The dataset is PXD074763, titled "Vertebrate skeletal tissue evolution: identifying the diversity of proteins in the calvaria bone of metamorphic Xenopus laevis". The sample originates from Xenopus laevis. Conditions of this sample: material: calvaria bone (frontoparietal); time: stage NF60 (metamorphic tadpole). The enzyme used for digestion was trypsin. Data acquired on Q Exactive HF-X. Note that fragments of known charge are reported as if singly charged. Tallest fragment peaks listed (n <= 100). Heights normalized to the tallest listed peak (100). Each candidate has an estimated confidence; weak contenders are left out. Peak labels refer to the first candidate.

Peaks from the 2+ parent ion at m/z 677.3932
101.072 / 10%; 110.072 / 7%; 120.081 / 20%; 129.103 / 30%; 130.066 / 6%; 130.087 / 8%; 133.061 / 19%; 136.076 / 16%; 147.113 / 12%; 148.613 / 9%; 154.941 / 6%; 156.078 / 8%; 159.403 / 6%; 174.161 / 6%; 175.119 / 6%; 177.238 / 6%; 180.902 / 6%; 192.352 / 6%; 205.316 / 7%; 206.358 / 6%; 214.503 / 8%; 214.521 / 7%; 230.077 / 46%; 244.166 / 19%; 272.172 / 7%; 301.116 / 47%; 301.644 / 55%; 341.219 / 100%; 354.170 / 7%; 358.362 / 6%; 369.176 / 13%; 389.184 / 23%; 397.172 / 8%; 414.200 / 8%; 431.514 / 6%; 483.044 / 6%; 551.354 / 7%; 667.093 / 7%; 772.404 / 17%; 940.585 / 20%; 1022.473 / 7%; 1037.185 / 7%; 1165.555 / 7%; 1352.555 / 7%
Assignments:
ion	m/z
y1	147.113
y2	244.166
y3	341.219
y5	551.354
y8	940.585
b2	230.077
b3	301.116
b4	414.200
y1-H2O	129.103
y1-NH3	130.087
b4-NH3	397.172
imm Y	136.076
Peptide candidates: {"DNALLIYPIPPK": "99%"}
Molecular formula: C65H104N14O17; Theoretical neutral mass: 1352.7704 Da; Explained intensity: 50%; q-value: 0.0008; Protein's organism: Xenopus laevis; Observed mass: 1352.772 Da